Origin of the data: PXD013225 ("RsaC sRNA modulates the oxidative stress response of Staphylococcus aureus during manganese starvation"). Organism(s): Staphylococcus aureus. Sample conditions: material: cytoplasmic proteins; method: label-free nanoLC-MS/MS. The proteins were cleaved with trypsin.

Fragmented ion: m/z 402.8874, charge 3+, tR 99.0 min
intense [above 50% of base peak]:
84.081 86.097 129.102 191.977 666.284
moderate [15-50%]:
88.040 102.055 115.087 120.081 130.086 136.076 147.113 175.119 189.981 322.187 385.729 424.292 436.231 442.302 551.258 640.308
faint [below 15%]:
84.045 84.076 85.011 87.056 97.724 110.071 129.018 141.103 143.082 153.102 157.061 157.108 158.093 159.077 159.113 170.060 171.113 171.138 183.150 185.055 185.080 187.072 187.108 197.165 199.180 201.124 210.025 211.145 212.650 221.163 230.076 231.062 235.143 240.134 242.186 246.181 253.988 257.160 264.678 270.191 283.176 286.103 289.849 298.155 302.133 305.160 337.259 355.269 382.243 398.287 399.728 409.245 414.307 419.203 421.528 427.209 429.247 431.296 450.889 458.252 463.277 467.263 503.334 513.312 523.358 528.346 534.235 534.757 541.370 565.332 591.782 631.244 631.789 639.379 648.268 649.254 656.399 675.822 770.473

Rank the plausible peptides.
KLISVDDNFR
Estimated confidence: 0.99

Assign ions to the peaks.
175.119: y(1)+ | 322.187: y(2)+ | 436.231: y(3)+ | 551.258: y(4)+ | 666.284: y(5)+ | 242.186: b(2)+ | 355.269: b(3)+ | 442.302: b(4)+ | 541.370: b(5)+ | 656.399: b(6)+ | 157.108: y(1)-H2O+ | 158.093: y(1)-NH3+ | 305.160: y(2)-NH3+ | 419.203: y(3)-NH3+ | 534.235: y(4)-NH3+ | 648.268: y(5)-H2O+ | 649.254: y(5)-NH3+ | 337.259: b(3)-H2O+ | 424.292: b(4)-H2O+ | 212.650: b(4)-H2O++ | 523.358: b(5)-H2O+ | 414.307: a(4)+ | 302.133: internal SVD | 84.081: Imm-K-NH3 | 86.097: Imm-L/I | 87.056: Imm-N | 88.040: Imm-D | 120.081: Imm-F